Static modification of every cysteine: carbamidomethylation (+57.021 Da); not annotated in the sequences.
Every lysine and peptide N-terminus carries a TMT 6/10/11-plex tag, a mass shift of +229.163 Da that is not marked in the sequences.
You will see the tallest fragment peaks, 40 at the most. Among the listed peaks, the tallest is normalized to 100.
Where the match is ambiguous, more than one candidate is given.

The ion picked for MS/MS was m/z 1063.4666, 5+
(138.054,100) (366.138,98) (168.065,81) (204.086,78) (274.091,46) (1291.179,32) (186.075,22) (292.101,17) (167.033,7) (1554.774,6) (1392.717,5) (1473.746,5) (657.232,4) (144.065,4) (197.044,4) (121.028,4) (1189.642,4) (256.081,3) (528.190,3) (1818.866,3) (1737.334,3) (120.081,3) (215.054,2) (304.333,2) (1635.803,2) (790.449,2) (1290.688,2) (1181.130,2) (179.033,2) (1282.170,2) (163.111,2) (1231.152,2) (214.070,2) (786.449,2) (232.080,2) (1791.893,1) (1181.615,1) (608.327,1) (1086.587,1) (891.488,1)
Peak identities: imm(F) = 120.081 | HexNAc fragment oxonium = 138.054 | HexNAc fragment oxonium = 144.065 | HexNAc-2H2O oxonium = 168.065 | HexNAc-H2O oxonium = 186.075 | HexNAc oxonium = 204.086 | NeuAc-H2O oxonium = 274.091 | NeuAc oxonium = 292.101 | HexHexNAc oxonium = 366.138 | Hex2HexNAc oxonium = 528.190 | HexHexNAcNeuAc oxonium = 657.232 | b5+ = 786.449 | b8+ = 1086.587 | Y0++ = 1189.642 | Y1++ = 1291.179 | Y2++ = 1392.717 | Y3++ = 1473.746 | Y4++ = 1554.774 | Y5++ = 1635.803 | b13+ = 1791.893
First choice: SVQEIQATFFYFTPN[Glycan:HexNAc6Hex7NeuAc2]K [good, 90%]
Monoisotopic mass: 5312.3092 Da
Error: -2.4 ppm
Intensity explained: 91%
Bond coverage: 3 of 15
Measured neutral mass: 5312.297 Da
Residues whose order the peaks leave open: S1-I5, Q6-T8, F9-T13, P14-K16

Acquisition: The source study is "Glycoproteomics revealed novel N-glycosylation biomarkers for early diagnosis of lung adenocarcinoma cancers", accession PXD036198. Organism: Homo sapiens. The study asked whether plasma protein N-glycosylation sites can serve as biomarkers for early diagnosis of lung adenocarcinoma. Plasma from stage I lung adenocarcinoma patients and healthy controls was TMT-labelled, enriched for N-glycopeptides and analysed by LC-MS/MS. Only a few fraction runs of one multiplexed set are deposited here. Conditions of this sample: material: blood plasma; extract: HILIC-enriched N-glycopeptides, deglycosylated with PNGase F; mixed groups: stage I lung adenocarcinoma and healthy controls. The protein sample was treated with trypsin for digestion. The spectra come from Q Exactive HF, and fragmentation was by HCD.